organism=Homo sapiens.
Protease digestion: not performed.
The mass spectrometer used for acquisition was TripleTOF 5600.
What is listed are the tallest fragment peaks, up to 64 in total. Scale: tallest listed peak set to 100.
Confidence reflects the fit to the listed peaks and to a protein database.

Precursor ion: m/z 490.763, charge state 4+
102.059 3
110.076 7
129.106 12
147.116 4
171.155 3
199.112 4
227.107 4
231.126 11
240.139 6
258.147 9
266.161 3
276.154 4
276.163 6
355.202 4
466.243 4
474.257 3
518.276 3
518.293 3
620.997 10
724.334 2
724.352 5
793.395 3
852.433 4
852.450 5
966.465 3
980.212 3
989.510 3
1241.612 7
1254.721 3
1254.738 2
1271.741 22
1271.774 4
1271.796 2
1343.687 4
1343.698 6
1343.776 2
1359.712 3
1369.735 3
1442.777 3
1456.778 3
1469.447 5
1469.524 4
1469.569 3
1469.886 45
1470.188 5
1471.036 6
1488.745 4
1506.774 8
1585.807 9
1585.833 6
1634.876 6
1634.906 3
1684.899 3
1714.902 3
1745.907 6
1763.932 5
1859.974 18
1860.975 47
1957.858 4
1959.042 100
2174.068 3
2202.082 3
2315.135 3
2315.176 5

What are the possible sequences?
{"VPEKHKGFRTFDIEEK": "confident"}

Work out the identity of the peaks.
y1	147.116
y2	276.154
y4	518.276
y10	1241.612
y11	1369.735
y12	1506.774
y13	1634.876
y14	1763.932
y15	1860.975
y15^3+	620.997
b12	1442.777
b14	1684.899
y1-H2O	129.106
y2-H2O	258.147
y12-H2O	1488.745
y14-H2O	1745.907
internal PEK	355.202
Imm-E	102.059

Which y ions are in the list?
y1, y2, y4, y10, y11, y12, y13, y14 and y15.

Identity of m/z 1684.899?
That's b14 at m/z 1684.899, in other words the first 14 residues (VPEKHKGFRTFDIE), charge 1+.